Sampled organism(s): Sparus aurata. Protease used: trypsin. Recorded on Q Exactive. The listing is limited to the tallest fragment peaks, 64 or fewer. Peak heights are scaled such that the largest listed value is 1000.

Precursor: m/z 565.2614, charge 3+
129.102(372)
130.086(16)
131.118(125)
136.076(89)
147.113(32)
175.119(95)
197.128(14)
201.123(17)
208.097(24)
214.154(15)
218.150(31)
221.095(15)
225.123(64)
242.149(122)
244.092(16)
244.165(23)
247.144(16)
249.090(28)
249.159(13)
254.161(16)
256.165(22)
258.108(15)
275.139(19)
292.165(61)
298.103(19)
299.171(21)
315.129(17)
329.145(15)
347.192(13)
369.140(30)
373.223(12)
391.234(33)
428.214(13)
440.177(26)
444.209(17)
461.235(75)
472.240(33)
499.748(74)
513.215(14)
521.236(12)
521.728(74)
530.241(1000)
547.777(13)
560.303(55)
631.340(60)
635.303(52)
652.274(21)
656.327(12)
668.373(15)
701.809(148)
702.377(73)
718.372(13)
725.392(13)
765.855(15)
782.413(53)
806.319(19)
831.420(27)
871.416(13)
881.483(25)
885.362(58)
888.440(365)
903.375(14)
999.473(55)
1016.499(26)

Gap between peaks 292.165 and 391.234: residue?
Difference 99.069, in line with valine (V) (residue mass 99.068).

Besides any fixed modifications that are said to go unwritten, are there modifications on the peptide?
Yes, the peptide carries carbamidomethylation on C10.

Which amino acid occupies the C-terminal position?
Arginine [R].

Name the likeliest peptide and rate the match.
{"YKVEDPRNQC(cam)NDR": "secure, 99%"}

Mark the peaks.
| m/z | ion |
|---|---|
| 136.076 | imm Y |
| 175.119 | y1 |
| 254.161 | PR internal |
| 275.139 | b2-NH3 |
| 292.165 | b2 |
| 373.223 | b3-H2O |
| 391.234 | b3 |
| 472.240 | KVED internal |
| 521.236 | y8-H2O++ |
| 521.728 | y8-NH3++ |
| 530.241 | y8++ |
| 635.303 | b5 |
| 652.274 | y10++ |
| 701.809 | y11++ |
| 765.855 | y12++ |
| 806.319 | y6 |
Looks chimeric with: IQGEAAVNEAK, charge 2, m/z 565.30; its peaks: y1 147.113, y2 218.150, b2 242.149, b3 299.171, y3 347.192, b4 428.214, y4 461.235, y5 560.303, y6 631.340, y7 702.377, y8 831.420, y9 888.440, y10 1016.499